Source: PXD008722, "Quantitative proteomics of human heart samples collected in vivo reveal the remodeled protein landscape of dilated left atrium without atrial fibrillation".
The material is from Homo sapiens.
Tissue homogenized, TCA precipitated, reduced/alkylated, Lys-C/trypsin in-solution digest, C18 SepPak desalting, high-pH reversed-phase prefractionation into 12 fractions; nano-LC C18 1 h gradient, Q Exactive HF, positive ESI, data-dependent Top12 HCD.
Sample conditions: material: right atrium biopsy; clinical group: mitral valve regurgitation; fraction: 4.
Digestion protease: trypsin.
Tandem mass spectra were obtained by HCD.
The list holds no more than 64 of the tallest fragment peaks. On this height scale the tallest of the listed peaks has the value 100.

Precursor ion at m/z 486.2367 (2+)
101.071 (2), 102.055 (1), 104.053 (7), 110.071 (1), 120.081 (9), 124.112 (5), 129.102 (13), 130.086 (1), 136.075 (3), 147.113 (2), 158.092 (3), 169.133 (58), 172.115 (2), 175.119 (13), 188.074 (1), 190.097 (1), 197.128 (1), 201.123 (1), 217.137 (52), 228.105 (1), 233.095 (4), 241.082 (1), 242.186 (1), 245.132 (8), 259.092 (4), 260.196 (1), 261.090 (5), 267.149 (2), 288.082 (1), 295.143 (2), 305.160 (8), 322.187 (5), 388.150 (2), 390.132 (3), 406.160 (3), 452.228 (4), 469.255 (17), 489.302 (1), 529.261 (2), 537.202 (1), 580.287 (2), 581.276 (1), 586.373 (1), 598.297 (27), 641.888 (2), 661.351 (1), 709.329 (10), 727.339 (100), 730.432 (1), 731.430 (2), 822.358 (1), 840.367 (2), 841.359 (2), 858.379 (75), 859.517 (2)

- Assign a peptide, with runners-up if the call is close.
  IMEEFFR
Confidence: good, 90%
Not ruled out: LMEEFFR - speculative, 10%
The I/L forms fit the peaks equally well.

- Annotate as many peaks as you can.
  y5	727.339
y6	858.379
a2	217.137
y4	598.297
y3	469.255
y1	175.119
y5-H2O	709.329
F immonium	120.081
b2	245.132
y2-NH3	305.160
M immonium	104.053
internal ME	261.090
y2	322.187
y3-NH3	452.228
internal EE	259.092
internal ME-CO	233.095
internal MEE	390.132
internal EEF	406.160
y1-NH3	158.092
y4-H2O	580.287
y6-NH3	841.359
internal FF-CO	267.149
internal FF	295.143
internal EEF-H2O	388.150
y6-H2O	840.367
internal MEEF	537.202
E immonium	102.055
internal EE-H2O	241.082
y4-NH3	581.276

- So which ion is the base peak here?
  At m/z 727.339: y5, corresponding to the last 5 residues (EEFFR), charge 1+.